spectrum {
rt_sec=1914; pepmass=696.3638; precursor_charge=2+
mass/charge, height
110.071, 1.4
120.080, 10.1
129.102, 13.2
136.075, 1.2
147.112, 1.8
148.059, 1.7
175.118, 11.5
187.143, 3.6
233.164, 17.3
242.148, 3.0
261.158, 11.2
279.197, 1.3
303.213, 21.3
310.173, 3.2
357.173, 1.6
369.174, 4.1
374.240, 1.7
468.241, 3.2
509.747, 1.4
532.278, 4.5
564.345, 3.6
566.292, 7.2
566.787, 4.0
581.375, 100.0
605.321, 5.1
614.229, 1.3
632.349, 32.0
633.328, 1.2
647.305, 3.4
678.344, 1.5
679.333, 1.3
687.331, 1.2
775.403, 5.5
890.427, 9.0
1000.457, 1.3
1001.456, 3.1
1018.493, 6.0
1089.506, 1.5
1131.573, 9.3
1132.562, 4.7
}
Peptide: FILQDKDNDKR
Confidence: 99%
Modified residues: none
Bonds covered: 8 of 10
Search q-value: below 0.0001
From protein: PH-4 (MEDL_52365, A0A8S3U984)
Position in protein: 118-128
Organism: Mytilus edulis
Precursor neutral mass: 1390.713 Da
Ion assignments:
y2: 303.213
a2: 233.164
y1: 175.118
b2: 261.158
imm. F: 120.080
y9: 1131.573
y7: 890.427
y9^2: 566.292
y8: 1018.493
y6: 775.403
y4: 532.278
y5: 647.305
y8-NH3: 1001.456
b3: 374.240
int. LQD: 357.173
b9: 1089.506
y8^2: 509.747

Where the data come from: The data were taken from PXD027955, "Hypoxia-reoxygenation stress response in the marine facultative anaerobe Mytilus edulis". Sample origin: Mytilus edulis. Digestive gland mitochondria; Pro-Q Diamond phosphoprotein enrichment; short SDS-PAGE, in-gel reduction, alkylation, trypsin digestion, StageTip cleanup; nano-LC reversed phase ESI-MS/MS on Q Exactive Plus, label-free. Conditions of this sample: material: digestive gland mitochondria; extract: phosphoprotein enrichment; treatment: normoxic control. Peptides were generated by digestion with trypsin.